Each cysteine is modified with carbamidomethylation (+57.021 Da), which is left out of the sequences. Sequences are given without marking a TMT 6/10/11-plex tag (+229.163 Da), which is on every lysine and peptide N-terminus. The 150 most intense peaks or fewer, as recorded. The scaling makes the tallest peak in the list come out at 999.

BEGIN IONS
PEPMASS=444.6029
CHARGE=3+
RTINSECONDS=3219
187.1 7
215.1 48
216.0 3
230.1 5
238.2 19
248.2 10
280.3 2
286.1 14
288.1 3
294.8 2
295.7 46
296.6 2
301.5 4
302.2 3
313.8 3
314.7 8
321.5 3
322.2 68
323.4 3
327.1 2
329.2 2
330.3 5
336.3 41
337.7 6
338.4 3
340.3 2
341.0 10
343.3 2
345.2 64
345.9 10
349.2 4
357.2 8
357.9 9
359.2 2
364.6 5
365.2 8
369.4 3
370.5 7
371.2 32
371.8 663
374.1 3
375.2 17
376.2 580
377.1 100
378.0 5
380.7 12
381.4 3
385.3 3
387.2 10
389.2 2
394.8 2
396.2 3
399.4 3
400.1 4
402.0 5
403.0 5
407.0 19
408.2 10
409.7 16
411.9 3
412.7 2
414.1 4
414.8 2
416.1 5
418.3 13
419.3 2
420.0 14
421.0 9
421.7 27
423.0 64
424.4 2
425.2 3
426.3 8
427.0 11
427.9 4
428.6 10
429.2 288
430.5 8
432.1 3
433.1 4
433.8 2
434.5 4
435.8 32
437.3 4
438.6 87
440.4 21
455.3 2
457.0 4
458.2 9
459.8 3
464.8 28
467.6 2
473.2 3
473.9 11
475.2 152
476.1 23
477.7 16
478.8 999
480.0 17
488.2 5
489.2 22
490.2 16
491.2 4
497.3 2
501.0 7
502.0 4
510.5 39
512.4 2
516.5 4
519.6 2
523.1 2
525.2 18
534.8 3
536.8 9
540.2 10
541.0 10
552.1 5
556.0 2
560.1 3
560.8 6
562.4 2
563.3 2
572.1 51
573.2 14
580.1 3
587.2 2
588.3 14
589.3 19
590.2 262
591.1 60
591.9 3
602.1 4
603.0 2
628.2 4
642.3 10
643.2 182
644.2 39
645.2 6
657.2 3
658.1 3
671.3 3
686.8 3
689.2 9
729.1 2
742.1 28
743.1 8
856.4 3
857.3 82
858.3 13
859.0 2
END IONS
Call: EAAAAVDVK (99%)
Formula: C53[13C]8H104N12[15N]2O18
Monoisotopic mass: 1330.7862 Da
Bond coverage: 5 of 8
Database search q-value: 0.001
Peak labels:
376.2,y1
475.2,y2
590.2,y3
295.7,y3^2
345.2,y4^2
572.1,b4
643.2,b5
322.2,b5^2
371.8,b6^2
857.3,b7
429.2,b7^2
478.8,b8^2
438.6,precursor-18^3
377.1,y1+i
476.1,y2+i
573.2,b4+i
591.1,y3+i
644.2,b5+i
858.3,b7+i

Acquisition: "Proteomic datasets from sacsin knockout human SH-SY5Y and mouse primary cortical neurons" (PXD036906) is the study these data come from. The origin of the sample is Mus musculus. The study asks how loss of sacsin, the protein mutated in the inherited cerebellar ataxia ARSACS, causes cellular deficits. Sacsin knockout and wild type human SH-SY5Y cells and mouse primary cortical neurons were profiled by proteome, phosphoproteome, kinome and surfaceome analyses. The single run here is a TMT-multiplexed primary neuron proteome search result that combines both genotypes. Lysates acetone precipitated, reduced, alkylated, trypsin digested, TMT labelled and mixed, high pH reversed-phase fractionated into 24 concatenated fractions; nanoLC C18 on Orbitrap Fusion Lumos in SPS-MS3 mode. Digestion: trypsin. Fragmentation mode: CID. Fragment tolerance: 0.5 m/z.